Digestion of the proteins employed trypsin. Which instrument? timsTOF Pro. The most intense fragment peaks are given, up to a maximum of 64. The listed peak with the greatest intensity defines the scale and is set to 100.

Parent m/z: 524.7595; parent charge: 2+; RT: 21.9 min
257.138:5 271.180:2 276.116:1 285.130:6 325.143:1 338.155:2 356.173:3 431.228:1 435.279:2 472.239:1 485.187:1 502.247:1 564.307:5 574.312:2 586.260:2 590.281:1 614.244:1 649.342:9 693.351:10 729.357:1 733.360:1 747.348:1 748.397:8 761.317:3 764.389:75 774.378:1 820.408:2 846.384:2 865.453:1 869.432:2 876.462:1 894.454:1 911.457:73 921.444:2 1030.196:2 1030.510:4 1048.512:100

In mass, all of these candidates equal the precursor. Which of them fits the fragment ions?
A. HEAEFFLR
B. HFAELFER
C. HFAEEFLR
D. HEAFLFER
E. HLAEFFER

Choice C (HFAEEFLR).

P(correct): 0.99
Peak annotations: 257.138 is a2+; 271.180 is y2-NH3+; 285.130 is b2+; 338.155 is b3-H2O+; 356.173 is b3+; 435.279 is y3+; 564.307 is y4+; 586.260 is a5+; 614.244 is b5+; 693.351 is y5+; 747.348 is y6-NH3+; 761.317 is b6+; 764.389 is y6+; 911.457 is y7+; 1048.512 is parent+